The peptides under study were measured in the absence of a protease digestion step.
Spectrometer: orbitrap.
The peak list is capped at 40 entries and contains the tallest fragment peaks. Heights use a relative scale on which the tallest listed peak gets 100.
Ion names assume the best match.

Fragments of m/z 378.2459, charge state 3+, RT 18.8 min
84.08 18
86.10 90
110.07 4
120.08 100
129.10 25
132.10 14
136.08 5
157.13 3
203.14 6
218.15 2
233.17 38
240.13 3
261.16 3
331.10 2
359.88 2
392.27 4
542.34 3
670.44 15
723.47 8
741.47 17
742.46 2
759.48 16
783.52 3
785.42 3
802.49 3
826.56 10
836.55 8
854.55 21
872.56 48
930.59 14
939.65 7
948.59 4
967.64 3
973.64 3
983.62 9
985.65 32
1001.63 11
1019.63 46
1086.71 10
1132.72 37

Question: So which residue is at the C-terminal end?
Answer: L/I, that is, leucine or isoleucine.

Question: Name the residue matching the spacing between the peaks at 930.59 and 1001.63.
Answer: The interval measures 71.04 and matches alanine (A), residue mass 71.04.

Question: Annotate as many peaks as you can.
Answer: [(132.10, "y1"), (203.14, "y2"), (985.65, "y8"), (261.16, "b2"), (802.49, "b6"), (930.59, "b7"), (1001.63, "b8"), (854.55, "y7-H2O"), (967.64, "y8-H2O"), (983.62, "b8-H2O"), (233.17, "a2"), (973.64, "a8"), (1132.72, "prec"), (84.08, "immonium K-NH3"), (86.10, "immonium L/I"), (120.08, "immonium F")]

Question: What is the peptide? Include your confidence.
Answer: FIKRKEKAI
Reliability: 99%
Also possible: none close

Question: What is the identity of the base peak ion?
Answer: m/z 120.08 is labelled immonium F, which refers to the immonium ion of phenylalanine.

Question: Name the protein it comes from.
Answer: Coiled-coil domain-containing protein 93 (CCDC93, Q567U6), residues 158 to 166.

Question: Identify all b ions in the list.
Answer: b2, b6, b7 and b8.

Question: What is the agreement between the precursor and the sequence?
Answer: Using the theoretical m/z of 378.2449, one obtains an error of +2.7 ppm.